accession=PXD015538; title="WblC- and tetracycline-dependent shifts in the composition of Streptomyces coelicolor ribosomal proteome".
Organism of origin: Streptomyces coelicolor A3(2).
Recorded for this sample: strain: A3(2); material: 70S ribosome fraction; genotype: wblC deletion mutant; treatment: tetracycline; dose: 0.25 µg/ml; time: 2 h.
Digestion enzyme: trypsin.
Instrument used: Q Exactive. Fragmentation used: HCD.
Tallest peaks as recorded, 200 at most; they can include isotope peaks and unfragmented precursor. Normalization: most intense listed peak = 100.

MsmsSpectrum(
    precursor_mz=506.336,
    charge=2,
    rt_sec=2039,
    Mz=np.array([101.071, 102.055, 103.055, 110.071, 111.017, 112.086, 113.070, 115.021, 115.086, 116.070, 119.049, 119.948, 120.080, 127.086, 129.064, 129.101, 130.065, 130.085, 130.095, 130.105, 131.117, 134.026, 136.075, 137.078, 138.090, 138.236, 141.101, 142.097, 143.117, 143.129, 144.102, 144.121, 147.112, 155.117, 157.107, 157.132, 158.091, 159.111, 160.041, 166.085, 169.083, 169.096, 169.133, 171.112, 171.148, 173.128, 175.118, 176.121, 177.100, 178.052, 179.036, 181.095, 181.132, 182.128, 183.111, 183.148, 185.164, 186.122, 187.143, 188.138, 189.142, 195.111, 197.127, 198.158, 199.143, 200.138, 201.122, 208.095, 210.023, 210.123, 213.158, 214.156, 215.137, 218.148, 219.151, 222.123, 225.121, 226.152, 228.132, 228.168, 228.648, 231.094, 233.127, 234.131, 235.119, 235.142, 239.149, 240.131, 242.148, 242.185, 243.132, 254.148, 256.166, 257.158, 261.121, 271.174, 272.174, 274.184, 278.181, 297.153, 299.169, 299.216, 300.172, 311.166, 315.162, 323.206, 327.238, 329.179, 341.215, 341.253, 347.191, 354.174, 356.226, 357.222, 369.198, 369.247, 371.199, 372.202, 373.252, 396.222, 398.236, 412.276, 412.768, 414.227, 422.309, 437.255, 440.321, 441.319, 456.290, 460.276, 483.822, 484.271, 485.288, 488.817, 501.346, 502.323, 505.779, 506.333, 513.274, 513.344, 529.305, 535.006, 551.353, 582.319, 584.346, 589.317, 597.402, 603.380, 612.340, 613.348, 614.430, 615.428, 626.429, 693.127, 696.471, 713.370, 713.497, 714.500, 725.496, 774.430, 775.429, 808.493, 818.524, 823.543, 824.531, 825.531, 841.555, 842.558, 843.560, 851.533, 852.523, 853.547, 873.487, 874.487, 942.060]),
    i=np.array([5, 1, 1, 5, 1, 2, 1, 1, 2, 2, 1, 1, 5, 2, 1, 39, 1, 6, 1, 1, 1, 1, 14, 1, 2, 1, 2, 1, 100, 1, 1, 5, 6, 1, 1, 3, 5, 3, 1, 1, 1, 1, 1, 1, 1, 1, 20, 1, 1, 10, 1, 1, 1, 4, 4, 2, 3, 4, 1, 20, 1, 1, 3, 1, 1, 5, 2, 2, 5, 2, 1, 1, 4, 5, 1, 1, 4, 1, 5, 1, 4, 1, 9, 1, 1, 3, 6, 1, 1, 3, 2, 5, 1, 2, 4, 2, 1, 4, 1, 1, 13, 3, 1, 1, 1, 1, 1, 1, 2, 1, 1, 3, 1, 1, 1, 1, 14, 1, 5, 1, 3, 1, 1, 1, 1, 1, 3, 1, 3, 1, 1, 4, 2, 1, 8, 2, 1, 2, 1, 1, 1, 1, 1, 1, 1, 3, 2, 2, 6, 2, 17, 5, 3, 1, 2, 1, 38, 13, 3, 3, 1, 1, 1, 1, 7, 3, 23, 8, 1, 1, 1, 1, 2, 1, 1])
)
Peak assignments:
175.118,y1
274.184,y2
373.252,y3
501.346,y4
614.430,y5
713.497,y6
841.555,y7
171.112,b1
299.169,b2
398.236,b3
157.107,y1-H2O
158.091,y1-NH3
257.158,y2-NH3
356.226,y3-NH3
597.402,y5-NH3
696.471,y6-NH3
824.531,y7-NH3
412.768,y7-NH3²⁺
143.117,a1
271.174,a2
506.333,prec²⁺
171.148,internal VV-CO
185.164,internal VI-CO
199.143,internal VV
200.138,internal QV-CO
213.158,internal VI
228.132,internal QV
228.168,internal KV
242.185,internal IK
327.238,internal KVV
341.215,internal QVI
341.253,internal VIK
440.321,internal VIKV
101.071,immonium Q
112.086,immonium R-NH3
144.121,a1+i
176.121,y1+i
272.174,a2+i
300.172,b2+i
615.428,y5+i
714.500,y6+i
825.531,y7-NH3+i
842.558,y7+i
843.560,y7+2i
Rank 1: (+57.02)-IQVIKVVR (0.85)
Modified residues: carbamidomethylation on the N-terminus
Intensity explained: 51%
Bonds covered: 7 of 7
From protein: Large ribosomal subunit protein bL12 (rplL, P41102)
Position in protein: 73-80
Order not shown by the fragments: none